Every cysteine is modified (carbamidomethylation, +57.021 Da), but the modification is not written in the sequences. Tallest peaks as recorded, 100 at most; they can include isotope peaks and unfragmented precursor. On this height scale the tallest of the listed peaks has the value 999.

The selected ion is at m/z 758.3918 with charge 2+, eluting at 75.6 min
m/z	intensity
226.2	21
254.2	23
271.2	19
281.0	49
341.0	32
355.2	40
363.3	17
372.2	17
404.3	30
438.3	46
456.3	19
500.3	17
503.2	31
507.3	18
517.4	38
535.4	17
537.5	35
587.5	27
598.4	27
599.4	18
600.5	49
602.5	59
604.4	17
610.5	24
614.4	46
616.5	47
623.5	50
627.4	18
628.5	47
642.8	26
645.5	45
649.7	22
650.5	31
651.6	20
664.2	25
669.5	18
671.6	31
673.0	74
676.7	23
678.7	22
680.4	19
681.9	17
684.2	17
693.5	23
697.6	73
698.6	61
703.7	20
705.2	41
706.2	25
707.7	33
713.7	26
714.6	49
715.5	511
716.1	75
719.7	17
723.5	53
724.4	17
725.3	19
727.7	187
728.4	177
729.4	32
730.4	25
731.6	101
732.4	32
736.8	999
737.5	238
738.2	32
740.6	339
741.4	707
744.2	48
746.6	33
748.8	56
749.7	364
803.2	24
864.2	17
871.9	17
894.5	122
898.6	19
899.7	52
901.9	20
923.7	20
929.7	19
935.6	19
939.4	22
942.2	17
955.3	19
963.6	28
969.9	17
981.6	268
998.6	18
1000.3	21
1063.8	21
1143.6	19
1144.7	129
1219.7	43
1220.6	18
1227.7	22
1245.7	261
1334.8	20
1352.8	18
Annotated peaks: 602.5 y5, 731.6 y6, 894.5 y7, 981.6 y8, 1144.7 y9, 1245.7 y10, 623.5 y10++, 673.0 y11++, 1143.6 b9, 963.6 y8-H2O, 1227.7 y10-H2O, 254.2 b2-NH3, 517.4 b4-H2O, 749.7 precursor-H2O++, 732.4 y6 isotope
Peptide candidates:
#1 [Carbamyl]-KVTYSYENDLLK [50%]
#2 K[Carbamyl]VTYSYENDLLK [35%]
Positional isomers that this scan does not fully resolve.
From protein: tRNA nuclease WapA (wapA, Q07833); Precursor neutral mass: 1514.769 Da

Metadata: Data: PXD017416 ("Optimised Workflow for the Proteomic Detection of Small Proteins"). Taxon: Bacillus subtilis subsp. subtilis str. 168. Sample conditions: strain: 168 trp+; material: cells; extract: Lys-C digest; method: LTQ Orbitrap Elite, CID. How were the ions fragmented? By CID. Fragments were measured at unit resolution, so match them within 0.5 m/z.